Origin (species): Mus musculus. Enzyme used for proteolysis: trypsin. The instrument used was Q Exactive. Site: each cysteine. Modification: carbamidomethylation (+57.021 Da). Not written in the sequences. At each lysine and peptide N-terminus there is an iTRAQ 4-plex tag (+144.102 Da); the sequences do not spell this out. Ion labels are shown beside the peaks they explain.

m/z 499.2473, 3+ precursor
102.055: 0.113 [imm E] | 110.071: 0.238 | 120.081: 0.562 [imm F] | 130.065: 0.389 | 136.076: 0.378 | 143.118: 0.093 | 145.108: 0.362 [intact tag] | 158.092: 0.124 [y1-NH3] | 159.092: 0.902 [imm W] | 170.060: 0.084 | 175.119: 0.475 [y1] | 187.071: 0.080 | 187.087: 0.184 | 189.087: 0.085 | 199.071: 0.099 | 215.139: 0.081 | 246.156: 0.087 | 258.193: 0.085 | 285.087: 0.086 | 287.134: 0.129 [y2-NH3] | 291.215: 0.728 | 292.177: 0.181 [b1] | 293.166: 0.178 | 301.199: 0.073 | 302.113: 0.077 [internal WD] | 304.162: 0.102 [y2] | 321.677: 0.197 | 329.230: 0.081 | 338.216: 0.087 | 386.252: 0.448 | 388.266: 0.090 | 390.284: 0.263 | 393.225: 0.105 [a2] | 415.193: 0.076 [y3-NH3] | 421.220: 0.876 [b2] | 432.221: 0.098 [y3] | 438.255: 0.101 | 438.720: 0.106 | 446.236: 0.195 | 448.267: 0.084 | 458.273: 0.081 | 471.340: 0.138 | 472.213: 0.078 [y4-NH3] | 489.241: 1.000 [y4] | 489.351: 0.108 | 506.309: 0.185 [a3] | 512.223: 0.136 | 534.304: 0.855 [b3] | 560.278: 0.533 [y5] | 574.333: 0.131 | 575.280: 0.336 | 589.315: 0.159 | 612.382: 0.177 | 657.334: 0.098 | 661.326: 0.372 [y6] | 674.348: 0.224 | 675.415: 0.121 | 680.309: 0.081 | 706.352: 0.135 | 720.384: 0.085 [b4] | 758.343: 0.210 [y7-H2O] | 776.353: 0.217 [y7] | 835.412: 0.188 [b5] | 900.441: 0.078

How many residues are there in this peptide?
Residue count: 11.

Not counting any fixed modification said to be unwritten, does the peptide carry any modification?
No modification to report.

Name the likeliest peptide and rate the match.
FEIWDTAGQER
Est. probability: 99%

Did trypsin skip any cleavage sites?
None were missed.

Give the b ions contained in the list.
b1, b2, b3, b4 and b5.

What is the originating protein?
Ras-related protein Rab-5A (Rab5a, Q9CQD1), residues 71 to 81; the same sequence is also encoded elsewhere (other genes: 2).

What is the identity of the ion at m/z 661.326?
Ion y6 is the peak at m/z 661.326: the last 6 residues (TAGQER), charge 1+.